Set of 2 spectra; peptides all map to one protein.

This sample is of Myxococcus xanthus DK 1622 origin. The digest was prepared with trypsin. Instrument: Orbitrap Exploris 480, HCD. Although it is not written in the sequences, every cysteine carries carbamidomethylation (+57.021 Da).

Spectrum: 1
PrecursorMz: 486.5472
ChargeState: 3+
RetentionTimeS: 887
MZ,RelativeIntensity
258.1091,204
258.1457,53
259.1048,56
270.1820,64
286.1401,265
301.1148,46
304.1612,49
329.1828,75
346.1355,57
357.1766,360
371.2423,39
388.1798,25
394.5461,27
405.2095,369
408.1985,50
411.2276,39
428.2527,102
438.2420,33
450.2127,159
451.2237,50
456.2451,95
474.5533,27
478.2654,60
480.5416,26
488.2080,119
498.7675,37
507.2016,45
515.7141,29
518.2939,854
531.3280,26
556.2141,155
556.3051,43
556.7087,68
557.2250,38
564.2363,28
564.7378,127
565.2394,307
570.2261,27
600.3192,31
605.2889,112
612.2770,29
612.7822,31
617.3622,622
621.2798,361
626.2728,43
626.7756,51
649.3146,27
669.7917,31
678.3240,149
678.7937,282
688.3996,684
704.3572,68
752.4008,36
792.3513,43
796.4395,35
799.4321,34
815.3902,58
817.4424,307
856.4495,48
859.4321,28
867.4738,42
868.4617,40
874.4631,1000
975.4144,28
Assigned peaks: 621.2798: y10²⁺, 565.2394: y5, 678.7937: y11²⁺, 286.1401: int(LDG), 450.2127: y4, 678.3240: y6, 564.7378: y9²⁺, 488.2080: y8²⁺, 815.3902: y7, 408.1985: y7²⁺, 612.7822: y10-H2O²⁺+i, 669.7917: y11-H2O²⁺, 612.2770: y10-H2O²⁺, 975.4144: y8, 564.2363: int(LH(ox)CH), 480.5416: precursor-H2O³⁺
Putative peptide: TDLH(ox)CHLDGSMR
Assignment confidence: good, 90%

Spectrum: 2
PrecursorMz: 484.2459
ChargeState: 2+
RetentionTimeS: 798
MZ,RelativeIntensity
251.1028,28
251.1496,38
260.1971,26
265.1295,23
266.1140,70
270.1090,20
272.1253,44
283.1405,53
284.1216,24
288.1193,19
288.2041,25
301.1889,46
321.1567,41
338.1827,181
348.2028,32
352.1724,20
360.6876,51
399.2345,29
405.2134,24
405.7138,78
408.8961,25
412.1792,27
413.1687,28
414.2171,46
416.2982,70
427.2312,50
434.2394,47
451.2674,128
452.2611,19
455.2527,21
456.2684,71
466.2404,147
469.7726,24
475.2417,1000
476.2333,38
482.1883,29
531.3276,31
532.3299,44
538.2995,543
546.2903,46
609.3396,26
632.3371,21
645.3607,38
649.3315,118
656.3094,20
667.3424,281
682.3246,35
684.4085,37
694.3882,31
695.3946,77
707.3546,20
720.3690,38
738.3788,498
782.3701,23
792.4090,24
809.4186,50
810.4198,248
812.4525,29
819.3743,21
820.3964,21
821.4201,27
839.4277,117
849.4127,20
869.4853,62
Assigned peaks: 475.2417: precursor-H2O²⁺, 538.2995: y4, 738.3788: y6, 667.3424: y5, 338.1827: y2, 451.2674: y3, 649.3315: y5-H2O, 839.4277: y7, 283.1405: b3-H2O, 360.6876: y6-H2O²⁺, 434.2394: y3-NH3, 321.1567: y2-NH3, 720.3690: y6-H2O, 413.1687: b4-NH3, 412.1792: b4-H2O, 821.4201: y7-H2O, 284.1216: b3-NH3, 270.1090: int(AES-H2O), 288.1193: int(AES)
Putative peptide: QTAESLYR
Assignment confidence: firm, 99%

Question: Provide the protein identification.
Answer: adenosine deaminase (add, Q1DC52).

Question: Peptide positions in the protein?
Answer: TDLHCHLDGSMR (12-23), QTAESLYR (74-81).

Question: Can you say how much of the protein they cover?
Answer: 20 of 355 residues; coverage 6%.